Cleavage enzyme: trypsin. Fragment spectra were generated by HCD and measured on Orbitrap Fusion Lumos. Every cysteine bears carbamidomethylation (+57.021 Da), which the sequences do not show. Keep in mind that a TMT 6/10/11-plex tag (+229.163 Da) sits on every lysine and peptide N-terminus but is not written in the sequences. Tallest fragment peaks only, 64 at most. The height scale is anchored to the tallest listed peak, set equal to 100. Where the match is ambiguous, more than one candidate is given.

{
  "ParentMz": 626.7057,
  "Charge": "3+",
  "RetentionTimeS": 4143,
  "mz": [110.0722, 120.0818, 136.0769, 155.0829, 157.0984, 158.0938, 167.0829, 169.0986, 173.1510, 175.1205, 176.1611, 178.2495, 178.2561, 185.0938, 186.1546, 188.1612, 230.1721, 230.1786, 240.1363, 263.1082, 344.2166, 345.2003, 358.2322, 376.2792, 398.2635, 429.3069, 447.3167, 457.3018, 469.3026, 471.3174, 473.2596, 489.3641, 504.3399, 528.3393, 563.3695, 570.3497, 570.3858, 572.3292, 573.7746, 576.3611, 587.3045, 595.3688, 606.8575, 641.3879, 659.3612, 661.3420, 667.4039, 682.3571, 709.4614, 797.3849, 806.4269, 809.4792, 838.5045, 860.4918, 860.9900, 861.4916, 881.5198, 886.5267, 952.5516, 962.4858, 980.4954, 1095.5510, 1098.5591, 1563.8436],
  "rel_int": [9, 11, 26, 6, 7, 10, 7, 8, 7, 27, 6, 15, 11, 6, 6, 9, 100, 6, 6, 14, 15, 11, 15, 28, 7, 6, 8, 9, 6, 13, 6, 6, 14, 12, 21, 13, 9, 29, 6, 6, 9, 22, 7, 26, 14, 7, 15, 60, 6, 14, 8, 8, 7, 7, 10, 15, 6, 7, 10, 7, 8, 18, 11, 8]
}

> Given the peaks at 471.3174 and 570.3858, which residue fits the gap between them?
A residue mass of 99.0684, that of valine (V), matches the observed gap of 99.0684.

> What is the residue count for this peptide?
Peptide length = 12 residues.

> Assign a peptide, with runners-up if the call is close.
1. QIVRENLEYGAK | 99%

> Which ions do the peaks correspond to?
136.0769 -> imm. Y; 230.1721 -> intact tag; 358.2322 -> b1+; 376.2792 -> y1+; 429.3069 -> y2-H2O+; 447.3167 -> y2+; 471.3174 -> b2+; 504.3399 -> y3+; 570.3858 -> b3+; 667.4039 -> y4+; 709.4614 -> b4-NH3+; 838.5045 -> b5-NH3+; 952.5516 -> b6-NH3+

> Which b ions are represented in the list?
b1, b2 and b3.

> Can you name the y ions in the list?
y1, y2, y3 and y4.

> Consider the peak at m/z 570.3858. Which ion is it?
The annotation at m/z 570.3858 is b3+, which stands for the first 3 residues (QIV), charge 1+.

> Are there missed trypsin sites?
Missed cleavages: 1; C-terminal to R4.